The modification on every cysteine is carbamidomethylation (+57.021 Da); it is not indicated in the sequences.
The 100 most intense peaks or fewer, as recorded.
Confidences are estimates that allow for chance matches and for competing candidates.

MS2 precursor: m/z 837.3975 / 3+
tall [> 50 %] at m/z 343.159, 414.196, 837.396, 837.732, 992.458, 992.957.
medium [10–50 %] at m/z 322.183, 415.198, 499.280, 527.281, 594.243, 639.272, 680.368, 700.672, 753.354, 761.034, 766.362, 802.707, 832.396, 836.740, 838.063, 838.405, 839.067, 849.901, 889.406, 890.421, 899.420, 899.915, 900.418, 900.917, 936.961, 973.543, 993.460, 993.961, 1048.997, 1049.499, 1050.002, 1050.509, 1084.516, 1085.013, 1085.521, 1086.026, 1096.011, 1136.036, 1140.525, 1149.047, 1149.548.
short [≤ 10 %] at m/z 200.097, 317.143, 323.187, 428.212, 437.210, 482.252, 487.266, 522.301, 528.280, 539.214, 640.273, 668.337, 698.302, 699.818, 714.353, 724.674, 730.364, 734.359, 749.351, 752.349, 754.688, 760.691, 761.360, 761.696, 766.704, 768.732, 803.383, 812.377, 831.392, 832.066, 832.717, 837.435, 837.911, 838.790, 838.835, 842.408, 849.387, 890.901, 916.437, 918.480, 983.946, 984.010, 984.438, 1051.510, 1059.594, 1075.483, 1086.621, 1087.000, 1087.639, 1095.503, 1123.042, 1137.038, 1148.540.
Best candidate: DVQALWTNDHALAWHLSDDFR
Reliability: firm
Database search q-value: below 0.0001; Protein match: Sushi domain-containing protein 2 (SUSD2, Q9UGT4); Location: 262-282; Measured neutral mass: 2509.171 Da
Ion assignments: 322.183 [y2], 437.210 [y3], 639.272 [y5], 752.349 [y6], 889.406 [y7], 1075.483 [y8], 734.359 [y12^2], 899.420 [y15^2], 992.458 [y16^2], 1048.997 [y17^2], 1084.516 [y18^2], 1148.540 [y19^2], 343.159 [b3], 414.196 [b4], 527.281 [b5], 890.421 [y15-18^2], 890.901 [y15-17^2], 983.946 [y16-17^2], 831.392 [prec-18^3], 837.396 [prec^3], 323.187 [y2 13C], 415.198 [b4 13C], 528.280 [b5 13C], 640.273 [y5 13C], 837.732 [prec^3 13C], 838.063 [prec^3 13C2], 899.915 [y15^2 13C], 900.418 [y15^2 13C2], 900.917 [y15^2 13C3], 992.957 [y16^2 13C], 993.460 [y16^2 13C2], 993.961 [y16^2 13C3], 1049.499 [y17^2 13C], 1050.002 [y17^2 13C2], 1050.509 [y17^2 13C3], 1085.013 [y18^2 13C], 1085.521 [y18^2 13C2], 1086.026 [y18^2 13C3]

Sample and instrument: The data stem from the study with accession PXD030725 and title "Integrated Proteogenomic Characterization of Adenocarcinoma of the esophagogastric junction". Species of origin: Homo sapiens. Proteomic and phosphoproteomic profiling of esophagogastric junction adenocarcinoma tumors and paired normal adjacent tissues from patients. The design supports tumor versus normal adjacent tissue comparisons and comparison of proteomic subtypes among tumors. The sample: material: esophagogastric junction tissue. Enzymatic digestion was performed using trypsin. Spectra were acquired on autoflex.